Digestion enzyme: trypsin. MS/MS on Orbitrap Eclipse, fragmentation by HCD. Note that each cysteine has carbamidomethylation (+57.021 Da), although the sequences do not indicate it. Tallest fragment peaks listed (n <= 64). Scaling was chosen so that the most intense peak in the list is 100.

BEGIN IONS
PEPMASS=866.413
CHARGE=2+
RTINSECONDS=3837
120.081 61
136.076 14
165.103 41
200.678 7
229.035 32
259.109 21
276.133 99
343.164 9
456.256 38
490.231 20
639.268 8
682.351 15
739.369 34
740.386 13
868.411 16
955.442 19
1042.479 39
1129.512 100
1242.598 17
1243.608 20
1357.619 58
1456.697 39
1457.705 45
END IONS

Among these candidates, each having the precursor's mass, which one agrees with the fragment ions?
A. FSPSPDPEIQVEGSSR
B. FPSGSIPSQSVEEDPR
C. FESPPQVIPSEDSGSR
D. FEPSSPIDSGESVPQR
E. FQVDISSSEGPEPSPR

Option: E; peptide: FQVDISSSEGPEPSPR. Matched b and y fragment ions: 0 for A, 0 for B, 0 for C, 0 for D and 12 for E.

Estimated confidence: 0.99
Peak assignments: 456.26 is y4 | 682.35 is y6 | 739.37 is y7 | 868.41 is y8 | 955.44 is y9 | 1042.48 is y10 | 1129.51 is y11 | 1242.60 is y12 | 1357.62 is y13 | 1456.70 is y14 | 276.13 is b2 | 490.23 is b4 | 259.11 is b2-NH3 | 343.16 is QVD internal | 120.08 is imm F | 1243.61 is y12 iso1 | 1457.71 is y14 iso1